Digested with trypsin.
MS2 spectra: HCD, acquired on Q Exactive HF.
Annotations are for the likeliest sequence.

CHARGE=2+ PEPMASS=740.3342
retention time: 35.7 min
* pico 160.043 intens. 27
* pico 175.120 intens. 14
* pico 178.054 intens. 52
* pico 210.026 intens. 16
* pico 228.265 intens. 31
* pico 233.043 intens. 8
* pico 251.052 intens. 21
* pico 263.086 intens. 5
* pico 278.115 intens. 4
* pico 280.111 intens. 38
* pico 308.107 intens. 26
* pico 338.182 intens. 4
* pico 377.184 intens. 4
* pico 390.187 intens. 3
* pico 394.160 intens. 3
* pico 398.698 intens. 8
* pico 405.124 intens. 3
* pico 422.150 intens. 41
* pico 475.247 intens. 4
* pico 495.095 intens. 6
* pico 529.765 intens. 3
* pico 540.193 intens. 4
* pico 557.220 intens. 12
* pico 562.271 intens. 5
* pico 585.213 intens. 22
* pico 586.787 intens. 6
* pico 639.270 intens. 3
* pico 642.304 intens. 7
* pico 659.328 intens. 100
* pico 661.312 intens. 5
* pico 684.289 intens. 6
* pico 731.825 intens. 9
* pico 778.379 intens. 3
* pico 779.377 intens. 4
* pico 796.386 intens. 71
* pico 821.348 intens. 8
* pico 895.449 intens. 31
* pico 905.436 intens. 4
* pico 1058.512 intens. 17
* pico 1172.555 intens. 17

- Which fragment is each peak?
  y1+ 175.120, y2+ 338.182, y3+ 475.247, y4+ 562.271, y5+ 659.328, y6+ 796.386, y6++ 398.698, y7+ 895.449, y8+ 1058.512, y8++ 529.765, y9+ 1172.555, y9++ 586.787, b2+ 308.107, b3+ 422.150, b4+ 585.213, b5+ 684.289, b6+ 821.348, y5-NH3+ 642.304, y6-H2O+ 778.379, y6-NH3++ 390.187, b3-NH3+ 405.124, a2+ 280.111, a3+ 394.160, a4+ 557.220, parent-NH3++ 731.825, int. NY 278.115, int. NYV 377.184

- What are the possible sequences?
  C(+57.02)FNYVHPSHYR [99%]

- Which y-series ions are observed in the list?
  y1, y2, y3, y4, y5, y6, y7, y8 and y9.